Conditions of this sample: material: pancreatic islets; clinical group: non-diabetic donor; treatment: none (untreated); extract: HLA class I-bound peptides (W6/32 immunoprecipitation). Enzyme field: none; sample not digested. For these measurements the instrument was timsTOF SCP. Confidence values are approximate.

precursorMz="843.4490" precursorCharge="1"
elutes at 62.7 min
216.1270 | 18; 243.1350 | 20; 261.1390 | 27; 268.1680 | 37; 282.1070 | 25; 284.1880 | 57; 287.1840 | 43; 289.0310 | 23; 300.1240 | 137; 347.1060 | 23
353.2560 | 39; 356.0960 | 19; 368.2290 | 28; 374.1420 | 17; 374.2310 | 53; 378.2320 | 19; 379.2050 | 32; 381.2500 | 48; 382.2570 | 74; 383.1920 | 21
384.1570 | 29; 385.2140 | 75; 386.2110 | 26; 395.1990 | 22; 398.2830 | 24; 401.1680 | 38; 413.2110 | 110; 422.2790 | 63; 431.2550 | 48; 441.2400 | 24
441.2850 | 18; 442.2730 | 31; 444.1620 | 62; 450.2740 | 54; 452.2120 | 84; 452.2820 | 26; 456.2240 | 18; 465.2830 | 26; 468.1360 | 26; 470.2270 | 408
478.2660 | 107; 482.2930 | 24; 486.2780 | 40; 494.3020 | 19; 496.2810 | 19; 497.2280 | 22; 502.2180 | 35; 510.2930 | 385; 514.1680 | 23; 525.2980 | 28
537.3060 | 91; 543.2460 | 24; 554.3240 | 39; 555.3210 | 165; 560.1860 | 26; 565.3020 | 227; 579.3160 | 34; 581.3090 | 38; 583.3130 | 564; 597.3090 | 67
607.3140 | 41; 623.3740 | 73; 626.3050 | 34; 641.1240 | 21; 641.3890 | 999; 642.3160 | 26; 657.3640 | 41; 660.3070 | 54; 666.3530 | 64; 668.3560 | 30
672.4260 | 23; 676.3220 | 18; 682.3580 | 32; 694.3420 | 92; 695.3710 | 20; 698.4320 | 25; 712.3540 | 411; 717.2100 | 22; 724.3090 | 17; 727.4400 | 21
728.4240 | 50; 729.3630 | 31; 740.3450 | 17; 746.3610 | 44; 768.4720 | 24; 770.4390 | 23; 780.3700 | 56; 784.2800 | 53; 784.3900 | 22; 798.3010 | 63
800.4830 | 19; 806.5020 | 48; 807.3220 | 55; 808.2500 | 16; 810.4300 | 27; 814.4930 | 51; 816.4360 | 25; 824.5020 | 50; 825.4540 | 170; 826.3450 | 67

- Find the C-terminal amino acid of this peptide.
  Residue: leucine or isoleucine (L/I).

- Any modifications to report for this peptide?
  No reportable modification.

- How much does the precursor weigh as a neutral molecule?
  Computed: 842.442 Da. Method: (m/z − 1.00728) × 1.

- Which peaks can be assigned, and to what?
  374.2310	y3 +LEI
431.2550	y4 +G
641.3890	y6 +PL
728.4240	y7 +S
300.1240	b3 +DSP
413.2110	b4 +L
470.2270	b5 +G
583.3130	b6 +L
712.3540	b7 +E
243.1350	y2-H2O
623.3740	y6-H2O
395.1990	b4-H2O
452.2120	b5-H2O
565.3020	b6-H2O
694.3420	b7-H2O
385.2140	a4
555.3210	a6
825.4540	p-H2O
268.1680	int PLG
381.2500	int PLGL
510.2930	int PLGLE
386.2110	a4 isotope

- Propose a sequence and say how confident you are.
    DSPLGLEI - confident, 99%

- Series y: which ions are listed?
  y3, y4, y6 and y7.